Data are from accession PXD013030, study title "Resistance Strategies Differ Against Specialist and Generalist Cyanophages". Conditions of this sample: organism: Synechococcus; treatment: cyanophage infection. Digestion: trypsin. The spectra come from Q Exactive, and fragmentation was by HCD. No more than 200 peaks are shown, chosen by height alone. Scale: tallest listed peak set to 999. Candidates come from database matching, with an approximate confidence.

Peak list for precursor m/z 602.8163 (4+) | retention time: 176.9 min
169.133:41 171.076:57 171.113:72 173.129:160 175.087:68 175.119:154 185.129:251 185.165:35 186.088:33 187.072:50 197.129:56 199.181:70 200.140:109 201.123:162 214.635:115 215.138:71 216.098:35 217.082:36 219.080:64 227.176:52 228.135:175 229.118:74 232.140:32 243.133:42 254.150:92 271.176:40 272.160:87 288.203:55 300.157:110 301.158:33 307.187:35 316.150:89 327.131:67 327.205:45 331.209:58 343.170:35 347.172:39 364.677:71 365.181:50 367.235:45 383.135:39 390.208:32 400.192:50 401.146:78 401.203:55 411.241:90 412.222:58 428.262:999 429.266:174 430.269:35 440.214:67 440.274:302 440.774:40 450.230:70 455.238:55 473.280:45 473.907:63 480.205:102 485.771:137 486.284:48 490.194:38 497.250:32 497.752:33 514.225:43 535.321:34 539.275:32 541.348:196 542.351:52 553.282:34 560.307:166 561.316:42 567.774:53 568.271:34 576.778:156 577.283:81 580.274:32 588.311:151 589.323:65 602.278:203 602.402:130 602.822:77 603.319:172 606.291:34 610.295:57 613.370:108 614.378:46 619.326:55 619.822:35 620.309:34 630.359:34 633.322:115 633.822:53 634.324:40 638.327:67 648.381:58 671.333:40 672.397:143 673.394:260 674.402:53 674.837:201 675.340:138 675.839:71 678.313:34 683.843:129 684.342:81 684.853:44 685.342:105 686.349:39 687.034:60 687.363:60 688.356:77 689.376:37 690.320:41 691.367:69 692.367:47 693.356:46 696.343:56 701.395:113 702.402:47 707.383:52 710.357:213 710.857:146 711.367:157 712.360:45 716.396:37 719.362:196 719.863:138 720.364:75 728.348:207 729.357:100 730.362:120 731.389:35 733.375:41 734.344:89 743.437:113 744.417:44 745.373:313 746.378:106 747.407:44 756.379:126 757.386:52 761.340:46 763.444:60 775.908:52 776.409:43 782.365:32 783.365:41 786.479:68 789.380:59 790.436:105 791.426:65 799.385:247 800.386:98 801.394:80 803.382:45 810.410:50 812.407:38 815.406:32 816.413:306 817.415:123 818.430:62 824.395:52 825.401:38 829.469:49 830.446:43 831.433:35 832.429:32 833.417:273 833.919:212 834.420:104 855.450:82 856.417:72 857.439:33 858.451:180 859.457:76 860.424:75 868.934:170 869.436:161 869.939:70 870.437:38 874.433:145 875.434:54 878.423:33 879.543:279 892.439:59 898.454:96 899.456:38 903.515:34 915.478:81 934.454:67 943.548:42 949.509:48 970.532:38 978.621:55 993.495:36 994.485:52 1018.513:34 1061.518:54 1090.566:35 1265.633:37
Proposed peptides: {"KSVH(cam)EPMQTGITAIDAMIPVGR": "25%", "(cam)-KSVHEPMQTGITAIDAMIPVGR": "20%", "K(cam)SVHEPMQTGITAIDAMIPVGR": "20%", "KSVHE(cam)PMQTGITAIDAMIPVGR": "5%", "something else": "30%"}
Precursor neutral mass: 2407.236 Da
Peak annotations under the best match:
* 175.119 = y1
* 214.635 = y4^2
* 215.138 = y4^2 iso1
* 232.140 = y2
* 254.150 = int. PVG
* 271.176 = y5^2
* 272.160 = int. TGI
* 300.157 = int. AID
* 301.158 = int. AID iso1
* 331.209 = y3
* 367.235 = int. IPVG
* 401.203 = int. TAID
* 411.241 = y4-17
* 428.262 = y4
* 429.266 = y4 iso1
* 430.269 = y4 iso2
* 541.348 = y5
* 542.351 = y5 iso1
* 567.774 = b10-18^2
* 568.271 = b10-18^2 iso1
* 576.778 = b10^2
* 577.283 = b10^2 iso1
* 620.309 = b5-18
* 633.322 = b11^2
* 633.822 = b11^2 iso1
* 634.324 = b11^2 iso2
* 638.327 = b5
* 672.397 = y6
* 674.837 = b12-18^2
* 675.340 = b12-18^2 iso1
* 675.839 = b12-18^2 iso2
* 683.843 = b12^2
* 684.342 = b12^2 iso1
* 693.356 = b19^3
* 710.357 = b13-18^2
* 710.857 = b13-18^2 iso1
* 719.362 = b13^2
* 719.863 = b13^2 iso1
* 720.364 = b13^2 iso2
* 745.373 = b21^3
* 775.908 = b14^2
* 776.409 = b14^2 iso1
* 833.417 = b15^2
* 833.919 = b15^2 iso1
* 834.420 = b15^2 iso2
* 858.451 = y8
* 859.457 = y8 iso1
* 860.424 = b16-17^2
* 868.934 = b16^2
* 869.436 = b16^2 iso1
* 869.939 = b16^2 iso2
* 870.437 = b16^2 iso3
* 934.454 = b17^2
* 994.485 = b8
* 1265.633 = b11